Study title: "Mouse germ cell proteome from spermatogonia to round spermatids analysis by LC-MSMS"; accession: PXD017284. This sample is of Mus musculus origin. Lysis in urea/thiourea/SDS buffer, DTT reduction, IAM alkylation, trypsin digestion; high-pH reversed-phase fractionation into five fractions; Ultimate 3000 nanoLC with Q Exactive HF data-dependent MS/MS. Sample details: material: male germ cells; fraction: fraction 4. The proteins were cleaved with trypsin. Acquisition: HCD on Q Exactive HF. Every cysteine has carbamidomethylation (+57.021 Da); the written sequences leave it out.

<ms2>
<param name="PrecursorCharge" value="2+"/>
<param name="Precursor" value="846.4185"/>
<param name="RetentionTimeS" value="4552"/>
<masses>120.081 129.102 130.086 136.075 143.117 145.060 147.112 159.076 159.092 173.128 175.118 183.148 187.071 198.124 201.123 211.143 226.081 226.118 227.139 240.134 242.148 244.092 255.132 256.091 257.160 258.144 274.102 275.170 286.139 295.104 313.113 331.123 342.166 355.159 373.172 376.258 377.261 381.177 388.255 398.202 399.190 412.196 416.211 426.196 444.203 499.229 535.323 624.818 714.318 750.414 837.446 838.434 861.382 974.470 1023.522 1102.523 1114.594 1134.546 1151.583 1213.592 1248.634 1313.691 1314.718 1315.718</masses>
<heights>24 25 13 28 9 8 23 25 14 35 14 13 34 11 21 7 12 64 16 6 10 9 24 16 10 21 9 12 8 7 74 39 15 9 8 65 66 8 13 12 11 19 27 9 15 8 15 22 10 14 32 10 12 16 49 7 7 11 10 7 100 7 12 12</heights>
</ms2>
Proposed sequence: DASGLPQWSSQFLQK
Assignment confidence: 0.99
Alternative assignments: none in contention
Calculated mass: 1690.8315 Da | Share of listed intensity explained: 60% | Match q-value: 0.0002 | Protein: Abasic site processing protein HMCES (Hmces, Q8R1M0) | Protein positions: 306-320 | Taxon: Mus musculus | Observed mass: 1690.822 Da
Explained peaks:
m/z 120.08: Imm-F
m/z 129.10: y1-H2O
m/z 130.09: y1-NH3
m/z 145.06: int SG
m/z 147.11: y1
m/z 159.08: a2
m/z 159.09: Imm-W
m/z 183.15: int LP-CO
m/z 187.07: b2
m/z 198.12: int PQ-CO
m/z 211.14: int LP
m/z 226.12: int PQ
m/z 242.15: int LQ
m/z 256.09: b3-H2O
m/z 257.16: y2-H2O
m/z 258.14: y2-NH3
m/z 274.10: b3
m/z 275.17: y2
m/z 313.11: b4-H2O
m/z 331.12: b4
m/z 388.26: y3
m/z 412.20: int PQW
m/z 426.20: b5-H2O
m/z 499.23: int PQWS
m/z 535.32: y4
m/z 624.82: y10++
m/z 714.32: int PQWSSQ
m/z 750.41: y6
m/z 837.45: y7
m/z 1023.52: y8
m/z 1134.55: y9-NH3
m/z 1151.58: y9
m/z 1248.63: y10